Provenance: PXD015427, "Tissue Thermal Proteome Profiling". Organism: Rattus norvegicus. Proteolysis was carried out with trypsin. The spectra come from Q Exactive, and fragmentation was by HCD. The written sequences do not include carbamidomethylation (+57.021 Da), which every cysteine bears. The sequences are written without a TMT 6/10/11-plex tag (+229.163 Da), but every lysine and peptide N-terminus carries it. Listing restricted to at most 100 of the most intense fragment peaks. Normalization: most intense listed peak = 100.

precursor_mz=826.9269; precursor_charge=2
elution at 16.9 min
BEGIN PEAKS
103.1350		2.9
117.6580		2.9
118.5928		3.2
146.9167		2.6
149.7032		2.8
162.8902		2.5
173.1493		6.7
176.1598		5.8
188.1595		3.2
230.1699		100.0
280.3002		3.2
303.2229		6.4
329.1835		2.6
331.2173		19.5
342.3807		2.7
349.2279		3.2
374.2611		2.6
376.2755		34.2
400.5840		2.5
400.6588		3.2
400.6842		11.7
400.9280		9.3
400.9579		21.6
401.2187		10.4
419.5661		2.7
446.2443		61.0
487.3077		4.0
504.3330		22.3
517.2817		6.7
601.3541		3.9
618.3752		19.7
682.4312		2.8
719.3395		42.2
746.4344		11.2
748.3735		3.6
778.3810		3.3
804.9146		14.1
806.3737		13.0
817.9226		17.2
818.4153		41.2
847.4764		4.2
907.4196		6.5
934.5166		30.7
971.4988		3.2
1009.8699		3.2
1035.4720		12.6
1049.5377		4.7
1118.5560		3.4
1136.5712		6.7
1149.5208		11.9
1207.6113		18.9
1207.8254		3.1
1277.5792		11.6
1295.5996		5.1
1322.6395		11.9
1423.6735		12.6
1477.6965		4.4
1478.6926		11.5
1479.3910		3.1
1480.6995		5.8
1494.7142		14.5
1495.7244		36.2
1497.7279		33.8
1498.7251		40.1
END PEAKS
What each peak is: 376.2755 -> y1 +K; 504.3330 -> y2 +Q; 618.3752 -> y3 +N; 746.4344 -> y4 +Q; 847.4764 -> y5 +T; 934.5166 -> y6 +S; 1049.5377 -> y7 +D; 1136.5712 -> y8 +S; 1207.6113 -> y9 +A; 1322.6395 -> y10 +D; 331.2173 -> b1 +T; 446.2443 -> b2 +D; 517.2817 -> b3 +A; 719.3395 -> b5 +SD; 806.3737 -> b6 +S; 907.4196 -> b7 +T; 1035.4720 -> b8 +Q; 1149.5208 -> b9 +N; 1277.5792 -> b10 +Q; 487.3077 -> y2-NH3; 601.3541 -> y3-NH3; 1118.5560 -> y8-H2O; 303.2229 -> a1; 778.3810 -> a6; 817.9226 -> prec-H2O++; 818.4153 -> prec-NH3++; 230.1699 -> whole tag
Top candidate: TDASDSTQNQK - very high
Mods: only the fixed ones
Elemental formula: C61[13C]8H115N17[15N]2O27
Backbone bonds with an ion: 10 of 10
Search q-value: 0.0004
Source protein: Secreted frizzled-related protein 3 (Frzb, A6HMM9)
Location: 301-311
Order not shown by the fragments: none